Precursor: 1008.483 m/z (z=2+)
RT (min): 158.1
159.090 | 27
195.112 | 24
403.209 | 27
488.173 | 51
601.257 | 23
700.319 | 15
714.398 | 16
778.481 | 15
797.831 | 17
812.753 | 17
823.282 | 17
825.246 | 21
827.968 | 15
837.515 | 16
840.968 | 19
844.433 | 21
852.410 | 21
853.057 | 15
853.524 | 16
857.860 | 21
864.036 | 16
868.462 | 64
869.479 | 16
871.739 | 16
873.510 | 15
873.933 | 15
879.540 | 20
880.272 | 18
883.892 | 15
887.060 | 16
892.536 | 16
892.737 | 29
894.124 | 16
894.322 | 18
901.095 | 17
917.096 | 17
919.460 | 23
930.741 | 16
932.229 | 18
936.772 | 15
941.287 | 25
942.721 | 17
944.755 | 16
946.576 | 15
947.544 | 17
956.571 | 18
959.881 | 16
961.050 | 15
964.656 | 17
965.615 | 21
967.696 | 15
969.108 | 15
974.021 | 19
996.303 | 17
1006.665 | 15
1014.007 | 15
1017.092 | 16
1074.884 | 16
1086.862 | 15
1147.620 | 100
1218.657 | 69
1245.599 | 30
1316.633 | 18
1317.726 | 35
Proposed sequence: DEWGLVAPIS(ph)PGPLTPMR 90%
Theoretical neutral mass: 2014.9588 Da; Explained intensity: 34%; Backbone bonds with an ion: 7 of 17; Order not shown by the fragments: D1-G4, P8-S10, P11-G12, P13-T15, P16-R18
Marked peaks:
403.209 y(3)
714.398 y(6)
868.462 y(8)
1245.599 y(11)
1316.633 y(12)
488.173 b(4)
601.257 b(5)
700.319 b(6)
1147.620 y(11)-H3PO4
1218.657 y(12)-H3PO4
1317.726 y(13)-H3PO4
159.090 imm W

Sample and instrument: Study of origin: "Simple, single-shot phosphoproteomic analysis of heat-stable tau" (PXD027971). Organisms in this study: Macaca mulatta and Rattus norvegicus. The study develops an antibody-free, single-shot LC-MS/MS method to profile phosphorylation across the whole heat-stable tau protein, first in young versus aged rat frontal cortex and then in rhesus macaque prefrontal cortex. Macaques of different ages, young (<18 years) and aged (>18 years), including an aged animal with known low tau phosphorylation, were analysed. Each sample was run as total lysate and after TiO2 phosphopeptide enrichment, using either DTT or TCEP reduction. Experimental condition: material: dorsolateral prefrontal cortex; time: 25.3 years of age; age group: aged; extract: heat-stable fraction, TiO2 phosphopeptide enrichment. The protein sample was treated with trypsin for digestion. Data acquired on Q Exactive.